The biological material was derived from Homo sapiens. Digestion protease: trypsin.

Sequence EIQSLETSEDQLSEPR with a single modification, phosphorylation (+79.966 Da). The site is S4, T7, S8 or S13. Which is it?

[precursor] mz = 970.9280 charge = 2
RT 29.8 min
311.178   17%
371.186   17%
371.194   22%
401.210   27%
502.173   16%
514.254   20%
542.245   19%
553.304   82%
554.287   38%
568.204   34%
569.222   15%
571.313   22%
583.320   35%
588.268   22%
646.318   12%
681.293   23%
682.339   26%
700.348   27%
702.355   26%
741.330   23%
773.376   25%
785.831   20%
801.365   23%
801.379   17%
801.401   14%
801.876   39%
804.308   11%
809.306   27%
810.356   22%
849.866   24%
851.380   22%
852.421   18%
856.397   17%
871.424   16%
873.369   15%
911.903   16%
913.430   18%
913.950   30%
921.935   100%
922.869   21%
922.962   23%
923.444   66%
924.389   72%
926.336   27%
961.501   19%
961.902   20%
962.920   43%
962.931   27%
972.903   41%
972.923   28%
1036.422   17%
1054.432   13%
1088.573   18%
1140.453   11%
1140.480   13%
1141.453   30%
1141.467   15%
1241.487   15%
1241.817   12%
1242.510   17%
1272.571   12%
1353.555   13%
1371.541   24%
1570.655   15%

Site: S13. Peptide: EIQSLETSEDQLS(+79.97)EPR. S13, not S8, is consistent with y4 at 568.204, y5 at 681.293 and y7 at 924.389. Supporting ion data: y4 at 568.204, y5 at 681.293 and y7 at 924.389. Fit: S13, not T7. The ions y4 at 568.204, b6 at 700.348 and y7 at 924.389 fit S13 and not S4.

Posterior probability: 0.99
Peaks accounted for:
b3 371.194
y3 401.210
b5-18 553.304
b5-17 554.287
y4 568.204
b5 571.313
y5-98 583.320
y5 681.293
b6-18 682.339
b6 700.348
y13^2+ 785.831
b7 801.401
y14^2+ 849.866
precursor-98^2+ 921.935
y7 924.389
y9 1140.453
y10 1241.487
y11-98 1272.571
y13 1570.655